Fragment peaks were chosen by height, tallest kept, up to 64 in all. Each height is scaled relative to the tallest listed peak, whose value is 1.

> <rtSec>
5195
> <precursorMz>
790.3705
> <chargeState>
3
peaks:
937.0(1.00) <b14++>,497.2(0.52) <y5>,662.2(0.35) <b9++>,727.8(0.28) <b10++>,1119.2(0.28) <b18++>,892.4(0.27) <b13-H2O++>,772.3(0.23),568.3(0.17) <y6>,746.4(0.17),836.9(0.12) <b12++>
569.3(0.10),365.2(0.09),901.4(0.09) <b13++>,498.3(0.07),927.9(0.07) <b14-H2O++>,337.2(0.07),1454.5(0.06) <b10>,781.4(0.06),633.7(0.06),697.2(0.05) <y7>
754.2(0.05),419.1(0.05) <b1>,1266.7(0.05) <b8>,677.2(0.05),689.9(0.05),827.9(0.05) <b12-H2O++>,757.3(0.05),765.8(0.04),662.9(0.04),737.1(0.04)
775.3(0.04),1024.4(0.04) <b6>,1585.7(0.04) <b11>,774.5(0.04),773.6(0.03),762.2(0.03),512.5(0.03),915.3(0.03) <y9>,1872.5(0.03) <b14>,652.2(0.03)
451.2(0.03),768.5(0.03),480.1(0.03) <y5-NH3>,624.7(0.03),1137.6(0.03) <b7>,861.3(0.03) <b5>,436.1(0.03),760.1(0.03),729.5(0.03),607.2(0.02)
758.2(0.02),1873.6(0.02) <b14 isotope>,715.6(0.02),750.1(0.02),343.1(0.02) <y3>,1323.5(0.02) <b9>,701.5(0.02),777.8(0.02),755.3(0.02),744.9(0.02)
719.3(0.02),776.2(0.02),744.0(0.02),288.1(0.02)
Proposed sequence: [+304.2071]-NPTDEYLEGMMSEAPGPIN
Estimated confidence: high
PTMs: a TMTpro tag on the N-terminus
Theoretical neutral mass: 2368.0888 Da
Precursor error: +0.4 ppm
Explained intensity: 68%
Backbone bonds with an ion: 13 of 18
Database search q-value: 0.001
Source protein: Myosin regulatory light polypeptide 9 (MYL9, P24844)
Species: Homo sapiens
Specificity: one end was not made by the enzyme
Residues the ladder does not order: P2-E5, P15-G16, P17-I18

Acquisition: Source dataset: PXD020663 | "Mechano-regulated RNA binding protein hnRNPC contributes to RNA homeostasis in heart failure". Source organism: Homo sapiens. Digestion protease: trypsin. The measurements used Orbitrap Fusion Lumos as the mass spectrometer and CID for fragmentation. Fragment tolerance: 0.5 m/z.